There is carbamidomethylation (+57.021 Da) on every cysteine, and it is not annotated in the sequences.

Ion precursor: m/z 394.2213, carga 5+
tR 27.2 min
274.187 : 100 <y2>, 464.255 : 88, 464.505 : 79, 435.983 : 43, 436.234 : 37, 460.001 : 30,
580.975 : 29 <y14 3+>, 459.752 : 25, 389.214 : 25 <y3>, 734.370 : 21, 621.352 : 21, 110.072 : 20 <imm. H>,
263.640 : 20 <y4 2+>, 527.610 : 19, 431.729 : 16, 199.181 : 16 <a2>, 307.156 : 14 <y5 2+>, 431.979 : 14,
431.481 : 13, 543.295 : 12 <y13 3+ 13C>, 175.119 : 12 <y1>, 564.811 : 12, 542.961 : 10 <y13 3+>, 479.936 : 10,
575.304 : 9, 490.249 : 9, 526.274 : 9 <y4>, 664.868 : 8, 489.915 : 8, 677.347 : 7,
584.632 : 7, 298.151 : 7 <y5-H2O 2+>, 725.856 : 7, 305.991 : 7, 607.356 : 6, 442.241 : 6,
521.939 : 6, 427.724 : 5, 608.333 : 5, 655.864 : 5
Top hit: LLNTRHNVRLHSHDVR, fairly high
Modifications: none | Formula: C83H139N33O23 | Theoretical neutral mass: 1966.0722 Da | Matched intensity: 34% | Bonds covered: 7 of 15 | Source protein: Stromal cell-derived factor 2 (SDF2, Q99470) | Organism: Homo sapiens | Measured neutral mass: 1966.070 Da | Residues the ladder does not order: T4-H11

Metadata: The biological material was derived from Homo sapiens. Enzymatic digestion was performed using trypsin. Fragmentation | HCD.